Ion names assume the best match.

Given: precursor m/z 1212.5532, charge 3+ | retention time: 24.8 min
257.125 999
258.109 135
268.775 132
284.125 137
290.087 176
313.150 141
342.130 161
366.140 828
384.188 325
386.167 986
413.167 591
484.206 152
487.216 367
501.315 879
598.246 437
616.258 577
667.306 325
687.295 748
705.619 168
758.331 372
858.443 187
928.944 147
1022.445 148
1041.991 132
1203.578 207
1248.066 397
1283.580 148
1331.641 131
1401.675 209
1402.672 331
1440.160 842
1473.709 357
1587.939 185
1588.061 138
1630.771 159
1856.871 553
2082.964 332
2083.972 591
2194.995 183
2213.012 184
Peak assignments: [(501.32, "y4"), (858.44, "y7"), (1401.68, "y12"), (1630.77, "y15"), (1856.87, "y17"), (928.94, "y17^2"), (2082.96, "y19"), (1041.99, "y19^2"), (1248.07, "y23^2"), (1283.58, "y24^2"), (257.13, "b2"), (386.17, "b3"), (487.22, "b4"), (616.26, "b5"), (687.30, "b6"), (758.33, "b7"), (2195.00, "y20-NH3"), (598.25, "b5-H2O"), (258.11, "QE internal"), (284.13, "PAD internal"), (313.15, "PSQ internal"), (342.13, "DEP internal"), (384.19, "APSQ internal"), (413.17, "PADE internal"), (1402.67, "y12 isotope"), (2083.97, "y19 isotope")]
Best match: [Carbamidomethyl]-AQETEAAPSQAPADEPEPESAAAQSQENQDTRPK
Match confidence: 40%
Other possibilities: none of these, probability 60%

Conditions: The sample analysed here came from Homo sapiens. Recorded for this sample: strain: U2OS expressing HA-RelA; material: HA-RelA immunoprecipitate from cell lysate; genotype: stable HA-RelA expression; extract: TiO2 phosphopeptide enrichment; medium: DMEM with 10% fetal bovine serum. Proteins were cut into peptides with trypsin. Mass spectrometer: Q Exactive HF. Fragmentation method: CID.